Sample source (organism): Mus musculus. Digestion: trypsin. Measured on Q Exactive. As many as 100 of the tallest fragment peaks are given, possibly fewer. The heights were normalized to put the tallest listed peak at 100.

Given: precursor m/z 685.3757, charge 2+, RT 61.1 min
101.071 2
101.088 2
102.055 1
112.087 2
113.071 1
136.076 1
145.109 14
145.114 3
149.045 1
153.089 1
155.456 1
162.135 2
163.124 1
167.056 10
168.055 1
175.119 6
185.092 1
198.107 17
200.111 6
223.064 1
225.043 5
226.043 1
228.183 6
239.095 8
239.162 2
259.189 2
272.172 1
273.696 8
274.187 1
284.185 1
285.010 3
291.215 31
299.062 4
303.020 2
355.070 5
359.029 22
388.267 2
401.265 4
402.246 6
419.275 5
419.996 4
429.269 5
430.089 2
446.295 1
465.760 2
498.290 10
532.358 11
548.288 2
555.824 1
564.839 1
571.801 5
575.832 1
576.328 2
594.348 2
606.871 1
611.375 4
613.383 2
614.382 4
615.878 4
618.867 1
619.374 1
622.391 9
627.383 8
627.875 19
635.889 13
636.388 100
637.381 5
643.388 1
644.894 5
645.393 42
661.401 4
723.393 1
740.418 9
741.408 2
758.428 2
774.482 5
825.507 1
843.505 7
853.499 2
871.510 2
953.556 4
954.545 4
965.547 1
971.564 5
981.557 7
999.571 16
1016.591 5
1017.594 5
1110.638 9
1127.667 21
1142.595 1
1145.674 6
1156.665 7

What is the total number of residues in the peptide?
The peptide has 8 residues.

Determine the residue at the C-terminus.
Residue: lysine (K).

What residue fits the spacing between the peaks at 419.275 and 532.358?
The separation is 113.083, consistent with leucine or isoleucine (L/I) at residue mass 113.084.

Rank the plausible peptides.
1. [+144.1021]-RQS[+79.9663]LELQK[+144.1021] | 0.99

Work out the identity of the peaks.
101.071 immonium Q, 102.055 immonium E, 112.087 immonium R-NH3, 145.109 cleaved tag, 274.187 y1-NH3, 291.215 y1, 401.265 y2-H2O, 402.246 y2-NH3, 419.275 y2, 429.269 b2, 498.290 b3-H3PO4, 532.358 y3, 611.375 b4-H3PO4, 636.388 precursor-H3PO4^2, 643.388 y4-H2O, 661.401 y4, 740.418 b5-H3PO4, 774.482 y5, 843.505 y6-H3PO4, 853.499 b6-H3PO4, 971.564 y7-H3PO4, 981.557 b7-H3PO4

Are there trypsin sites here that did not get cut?
The missed-cleavage count is 1, with no cut after R1.

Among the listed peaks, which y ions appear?
y1, y2, y3, y4 and y5.